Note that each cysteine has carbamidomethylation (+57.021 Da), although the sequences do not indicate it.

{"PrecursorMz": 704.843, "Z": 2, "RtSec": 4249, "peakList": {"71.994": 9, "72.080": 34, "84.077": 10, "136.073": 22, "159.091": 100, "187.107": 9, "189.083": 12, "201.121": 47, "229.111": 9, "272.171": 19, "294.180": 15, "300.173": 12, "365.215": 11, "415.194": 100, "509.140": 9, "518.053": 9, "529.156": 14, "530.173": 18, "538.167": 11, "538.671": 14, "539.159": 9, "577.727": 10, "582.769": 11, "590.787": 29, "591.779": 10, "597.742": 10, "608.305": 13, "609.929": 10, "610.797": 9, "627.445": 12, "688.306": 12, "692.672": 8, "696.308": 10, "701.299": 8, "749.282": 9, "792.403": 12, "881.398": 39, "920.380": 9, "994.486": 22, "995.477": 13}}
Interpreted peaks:
* 294.18 = y2
* 365.22 = y3
* 608.31 = y5
* 881.40 = y8
* 994.49 = y9
* 590.79 = y10^2
* 415.19 = b3
* 201.12 = a2
* 159.09 = imm(W)
Putative peptide: DIWLN(deam)SANEAFK - 90%
Molecular formula: C64H93N15O21; Calculated monoisotopic mass: 1407.6670 Da; Backbone bonds with an ion: 6 of 11; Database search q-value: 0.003; Organism: Haloferax mediterranei; Residues whose order the peaks leave open: D1-I2, N5-A7, N8-E9, F11-K12

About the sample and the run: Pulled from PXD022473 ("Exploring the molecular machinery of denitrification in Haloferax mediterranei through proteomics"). Organism: Haloferax mediterranei ATCC 33500. The sample: strain: R-4 (ATCC 33500); material: membrane fraction (detergent micelles); genotype: wild type; treatment: anaerobic with 50 mM nitrate (denitrifying); time: 6 days anaerobic incubation; medium: 20% salt water with 0.5% yeast extract; extract: Triton X-100 solubilised membrane proteins; method: reversed-phase peptide LC, positive ESI QTOF, Auto MS/MS. Proteins were proteolysed with trypsin. Fragmentation method: CID.